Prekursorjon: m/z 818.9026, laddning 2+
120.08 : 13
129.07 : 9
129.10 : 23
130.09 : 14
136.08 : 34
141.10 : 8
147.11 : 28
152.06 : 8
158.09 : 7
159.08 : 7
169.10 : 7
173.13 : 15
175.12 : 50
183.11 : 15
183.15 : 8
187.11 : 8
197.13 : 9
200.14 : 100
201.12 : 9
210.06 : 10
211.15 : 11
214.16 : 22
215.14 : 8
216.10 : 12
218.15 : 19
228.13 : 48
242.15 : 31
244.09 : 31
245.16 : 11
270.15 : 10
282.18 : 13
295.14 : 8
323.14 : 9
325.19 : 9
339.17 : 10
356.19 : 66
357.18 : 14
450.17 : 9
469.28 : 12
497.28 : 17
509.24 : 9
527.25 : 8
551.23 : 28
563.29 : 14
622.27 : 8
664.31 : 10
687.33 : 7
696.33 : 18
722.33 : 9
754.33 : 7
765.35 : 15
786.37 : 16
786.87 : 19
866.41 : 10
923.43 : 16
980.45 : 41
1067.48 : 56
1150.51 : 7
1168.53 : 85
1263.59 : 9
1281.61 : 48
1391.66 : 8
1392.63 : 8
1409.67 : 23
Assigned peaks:
- 200.14: a2
- 1168.53: y11
- 356.19: b3
- 1067.48: y10
- 175.12: y1
- 228.13: b2
- 1281.61: y12
- 980.45: y9
- 242.15: int. IQ
- 551.23: y4
- 1409.67: y13
- 214.16: int. IQ-CO
- 696.33: y13-H2O²⁺
- 923.43: y8
- 765.35: y6
- 216.10: int. GGT
- 469.28: b4
- 664.31: y5
- 339.17: b3-NH3
- 866.41: y7
- 197.13: int. LT-H2O
- 450.17: y3
- 1263.59: y12-H2O
- 1391.66: y13-H2O
- 215.14: int. LT
- 1392.63: y13-NH3
- 159.08: int. GT
- 158.09: y1-NH3
- 1150.51: y11-H2O
Proposed peptide: NIQLTSGGTTITC[Carbamidomethyl]DR
Confidence in the match: secure
Modifications: carbamidomethylation on C13
Elemental formula: C65H113N21O26S
Matched intensity: 63%
Bond coverage: 12 of 14
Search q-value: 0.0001
Taxon: Caenorhabditis elegans
Measured neutral mass: 1635.791 Da
Stretches of unproven order: N1-I2, C13-D14

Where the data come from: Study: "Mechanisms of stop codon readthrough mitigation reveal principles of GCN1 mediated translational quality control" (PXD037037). Species listed for the study: Caenorhabditis elegans and Homo sapiens. Proteins were proteolysed with trypsin. Mass spectrometer Q Exactive HF, fragmentation HCD.